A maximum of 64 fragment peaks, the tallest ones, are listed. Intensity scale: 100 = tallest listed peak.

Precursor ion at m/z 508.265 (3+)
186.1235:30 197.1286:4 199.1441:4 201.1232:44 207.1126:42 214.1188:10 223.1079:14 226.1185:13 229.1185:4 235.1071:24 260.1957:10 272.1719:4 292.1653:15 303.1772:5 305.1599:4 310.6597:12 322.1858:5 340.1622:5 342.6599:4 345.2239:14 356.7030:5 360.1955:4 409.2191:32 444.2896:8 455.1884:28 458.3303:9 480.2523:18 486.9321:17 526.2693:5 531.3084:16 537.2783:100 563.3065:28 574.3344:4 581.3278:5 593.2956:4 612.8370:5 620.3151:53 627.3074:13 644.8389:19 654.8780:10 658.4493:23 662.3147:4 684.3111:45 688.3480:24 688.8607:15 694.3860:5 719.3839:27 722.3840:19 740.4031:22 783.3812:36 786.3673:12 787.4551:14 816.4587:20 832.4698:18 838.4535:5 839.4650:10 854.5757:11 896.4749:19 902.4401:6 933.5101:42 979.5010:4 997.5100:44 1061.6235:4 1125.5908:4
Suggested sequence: FSYKTIVM[+15.9949]GASFR - almost certain, 99%
Modified residues: oxidation on M8; Monoisotopic mass: 1521.7650 Da; Backbone bonds with an ion: 11 of 12; Protein match: Transaldolase (TALDO1, P37837); Location: 227-239; Species: Homo sapiens; Residues the ladder does not order: F12-R13
Peak identities:
537.28 → y(5)
620.32 → y(6)-CH4SO
684.31 → y(6)
997.51 → y(9)
933.51 → y(9)-CH4SO
207.11 → a(2)
783.38 → y(7)
409.22 → y(3)
563.31 → y(10)++
719.38 → y(7)-CH4SO
688.35 → y(12)++
235.11 → b(2)
740.40 → b(6)
722.38 → b(6)-H2O
896.47 → y(8)
644.84 → y(11)++
480.25 → y(4)
832.47 → y(8)-CH4SO
486.93 → prec-CH4SO+++
531.31 → y(10)-CH4SO++
292.17 → internal YK
627.31 → b(5)
310.66 → y(6)-CH4SO++
839.47 → b(7)
612.84 → y(11)-CH4SO++
322.19 → y(2)
526.27 → b(4)
360.20 → internal IVM[+15.9949]
305.16 → y(2)-NH3
342.66 → y(6)++
979.50 → y(9)-H2O

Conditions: Taxonomy: Homo sapiens. Conditions of this sample: material: exosomes (extracellular vesicles) from AML blasts; clinical group: acute myeloid leukemia; method: LC-MS/MS, Q Exactive. Proteins were proteolysed with trypsin. The data were collected using HCD fragmentation.